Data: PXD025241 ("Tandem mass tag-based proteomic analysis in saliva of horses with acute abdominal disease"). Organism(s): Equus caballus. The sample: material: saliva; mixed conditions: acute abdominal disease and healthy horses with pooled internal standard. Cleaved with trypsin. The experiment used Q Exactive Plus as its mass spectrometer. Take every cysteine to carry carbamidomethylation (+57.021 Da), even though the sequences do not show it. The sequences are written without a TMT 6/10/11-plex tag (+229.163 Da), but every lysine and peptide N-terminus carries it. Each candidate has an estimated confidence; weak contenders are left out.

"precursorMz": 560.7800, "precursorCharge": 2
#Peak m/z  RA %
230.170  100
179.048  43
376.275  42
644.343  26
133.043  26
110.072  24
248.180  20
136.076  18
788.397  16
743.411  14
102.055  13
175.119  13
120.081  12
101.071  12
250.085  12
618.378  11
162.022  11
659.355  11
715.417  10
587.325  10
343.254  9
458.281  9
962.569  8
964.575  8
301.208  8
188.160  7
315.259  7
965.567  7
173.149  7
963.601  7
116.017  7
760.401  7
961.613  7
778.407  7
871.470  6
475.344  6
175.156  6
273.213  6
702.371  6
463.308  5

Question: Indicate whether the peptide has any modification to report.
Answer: No, none to report.

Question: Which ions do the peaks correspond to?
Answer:
mz,ion
179.048,y1 +C
250.085,y2 +A
343.254,b1 +I
587.325,b3 +ED
644.343,b4 +G
743.411,b5 +V
871.470,b6 +Q
315.259,a1
715.417,a5
101.071,imm. Q
102.055,imm. E
133.043,imm. C(cam)
230.170,whole tag

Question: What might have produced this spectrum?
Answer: IEDGVQAC
Estimated confidence: near certain

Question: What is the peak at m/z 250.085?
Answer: That peak, m/z 250.085, is y2: the last 2 residues (AC), charge 1+.

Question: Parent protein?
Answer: Fc gamma binding protein (FCGBP, A0A3Q2I7S8), residues 2138 to 2145.

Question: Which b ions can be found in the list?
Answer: b1, b3, b4, b5 and b6.